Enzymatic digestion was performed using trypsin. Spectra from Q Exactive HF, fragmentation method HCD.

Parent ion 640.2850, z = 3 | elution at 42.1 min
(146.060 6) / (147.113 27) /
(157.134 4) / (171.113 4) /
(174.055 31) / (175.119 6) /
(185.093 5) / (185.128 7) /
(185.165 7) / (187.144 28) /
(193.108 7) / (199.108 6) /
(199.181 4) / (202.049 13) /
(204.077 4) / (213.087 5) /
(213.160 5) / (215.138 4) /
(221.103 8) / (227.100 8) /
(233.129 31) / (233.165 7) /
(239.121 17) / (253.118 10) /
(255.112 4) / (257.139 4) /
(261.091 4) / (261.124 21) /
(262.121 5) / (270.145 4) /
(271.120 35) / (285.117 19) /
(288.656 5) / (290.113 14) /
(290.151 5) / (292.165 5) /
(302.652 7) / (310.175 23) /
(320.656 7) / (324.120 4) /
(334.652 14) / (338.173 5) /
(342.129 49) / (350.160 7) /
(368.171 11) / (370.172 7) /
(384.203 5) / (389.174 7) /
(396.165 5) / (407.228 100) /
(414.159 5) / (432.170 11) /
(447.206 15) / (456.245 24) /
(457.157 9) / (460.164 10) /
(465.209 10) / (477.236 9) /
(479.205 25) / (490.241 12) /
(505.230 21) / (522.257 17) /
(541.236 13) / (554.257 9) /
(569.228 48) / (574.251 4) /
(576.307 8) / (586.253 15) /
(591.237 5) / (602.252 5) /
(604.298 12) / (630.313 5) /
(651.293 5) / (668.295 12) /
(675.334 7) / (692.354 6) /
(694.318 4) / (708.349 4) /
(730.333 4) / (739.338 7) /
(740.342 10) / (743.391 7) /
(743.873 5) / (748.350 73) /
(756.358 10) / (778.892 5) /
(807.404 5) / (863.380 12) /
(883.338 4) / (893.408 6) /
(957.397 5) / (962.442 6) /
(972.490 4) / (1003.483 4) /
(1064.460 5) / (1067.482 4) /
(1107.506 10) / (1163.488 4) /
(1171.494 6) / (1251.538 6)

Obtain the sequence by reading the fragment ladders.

A precursor at m/z 640.2850 with charge 3+ means a neutral mass of 1917.833 Da.

y-ion series, C-terminus onward, starting at 19.018 (water plus a proton):
y1 147.113: +128.095 = K
y2 310.175: +163.062 = Y
y3 407.228: +97.053 = P
y4 522.257: +115.029 = D
y5 651.293: +129.036 = E
y6 748.350: +97.057 = P
y7 863.380: +115.030 = D
y8 962.442: +99.062 = V
y10 1251.538: +289.096 = maybe C + W; order not shown
Remainder from the last y ion to MH+: 667.30 = residues left unassigned

b ladder, read from the N-terminal end, beginning with a proton (1.007):
b ion 432.170: +431.163 = residues left unassigned
b ion 569.228: +137.058 = H
b ion 668.295: +99.067 = V
b ion 739.338: +71.043 = A
b ion 957.397: +218.059 = maybe A + M(+15.99), or M + S; order not shown
b ion 1171.494: +214.097 = maybe D + V; order not shown

Reading, N- to C-terminus: <431.163>HVA<218.059>VDPEDPYK (unresolved stretches are given as masses).

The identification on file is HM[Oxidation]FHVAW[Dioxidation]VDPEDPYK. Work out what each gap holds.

- HM[Oxidation]F: calculated 431.163, observed 431.163
- W[Dioxidation]: calculated 218.069, observed 218.059
Calculated mass 1917.836 Da; observed 1917.833 Da.

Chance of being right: 0.90
Peak annotations: y1+ 147.113, int(VA) 171.113, int(DP-CO) 185.093, int(PE-CO) 199.108, int(DP) 213.087, b2-CH4SO+ 221.103, int(PE) 227.100, int(PY-CO) 233.129, y4-NH3++ 253.118, int(PY) 261.124, b4++ 285.117, int(AW[Dioxidation]) 290.113, y2-H2O+ 292.165, y2+ 310.175, int(DPE-H2O) 324.120, b5++ 334.652, int(DPE) 342.129, b3-CH4SO+ 368.171, b6++ 370.172, int(FHV) 384.203, y3+ 407.228, b3-H2O+ 414.159, b3+ 432.170, int(DPED) 457.157, b7++ 479.205, y4-NH3+ 505.230, y4+ 522.257, a4+ 541.236, b4+ 569.228, b9++ 586.253, b5-CH4SO+ 604.298, y5+ 651.293, b5+ 668.295, b6-CH4SO+ 675.334, y6-H2O+ 730.333, b6+ 739.338, y6+ 748.350, y7+ 863.380, b7-CH4SO+ 893.408, b7+ 957.397, y8+ 962.442, b9-CH4SO+ 1107.506, y9-NH3+ 1163.488, b9+ 1171.494, y10+ 1251.538